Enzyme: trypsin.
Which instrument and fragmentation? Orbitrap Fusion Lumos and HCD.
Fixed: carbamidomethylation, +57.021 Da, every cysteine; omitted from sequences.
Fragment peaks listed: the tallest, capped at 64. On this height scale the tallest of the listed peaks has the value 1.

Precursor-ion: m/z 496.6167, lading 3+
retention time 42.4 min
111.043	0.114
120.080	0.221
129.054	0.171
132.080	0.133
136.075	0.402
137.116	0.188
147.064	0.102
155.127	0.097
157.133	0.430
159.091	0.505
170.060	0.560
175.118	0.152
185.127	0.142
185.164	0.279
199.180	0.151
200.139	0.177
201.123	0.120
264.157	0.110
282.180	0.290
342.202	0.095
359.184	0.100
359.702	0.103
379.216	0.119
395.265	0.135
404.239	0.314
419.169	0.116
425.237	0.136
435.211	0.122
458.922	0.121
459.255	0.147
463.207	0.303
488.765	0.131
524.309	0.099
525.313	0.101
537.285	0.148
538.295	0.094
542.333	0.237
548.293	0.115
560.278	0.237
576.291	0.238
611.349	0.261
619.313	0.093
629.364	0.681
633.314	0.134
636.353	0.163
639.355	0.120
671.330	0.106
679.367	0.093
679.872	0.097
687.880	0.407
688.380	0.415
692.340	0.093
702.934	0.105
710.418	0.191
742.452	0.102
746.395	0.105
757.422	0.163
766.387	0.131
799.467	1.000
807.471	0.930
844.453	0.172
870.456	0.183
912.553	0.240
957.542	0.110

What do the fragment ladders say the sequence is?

Neutral precursor mass: 1486.828 Da, from m/z 496.6167 at charge 3+.

The y ladder begins at 19.018 (water plus a proton) and is read from the C-terminus:
y1 185.127: +166.109 = R(+10.01)
y2 282.180: +97.053 = P
y3 395.265: +113.085 = L/I
y4 542.333: +147.068 = F
y5 629.364: +87.031 = S
y6 742.452: +113.088 = L/I
y7 799.467: +57.015 = G
y8 912.553: +113.086 = L/I
Final y -> MH+: 575.28 = an unassigned stretch

b ions read from the N-terminal end; the starting point is a proton (1.007):
b? 576.291: +575.284 = an unassigned stretch
b? 746.395: +170.104 = a gap that may be A + V, or G + L/I (this step gives no order)

What the steps support is [575.284]LGLSFLPR(+10); they leave the rest open. L stands for leucine or isoleucine, which have the same mass.

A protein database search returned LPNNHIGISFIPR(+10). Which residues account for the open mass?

LPNNH accounts for the 575.284 gap (calc. 575.282).
The peptide's calculated mass is 1486.828 Da.

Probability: 99%
Peak assignments: y(1) at 185.127; y(2) at 282.180; y(3) at 395.265; y(4) at 542.333; y(5) at 629.364; y(6) at 742.452; y(7) at 799.467; y(8) at 912.553; y(9)++ at 525.313; y(11)++ at 639.355; y(12)++ at 687.880; y(12)+++ at 458.922; b(5) at 576.291; b(7) at 746.395; y(5)-H2O at 611.349; y(12)-NH3++ at 679.367; a(5) at 548.293; internal PNNH at 463.207; internal PNNHIG at 633.314; imm. F at 120.080; y(12)+++ M+1 at 459.255; y(12)-NH3++ M+1 at 679.872; y(12)++ M+1 at 688.380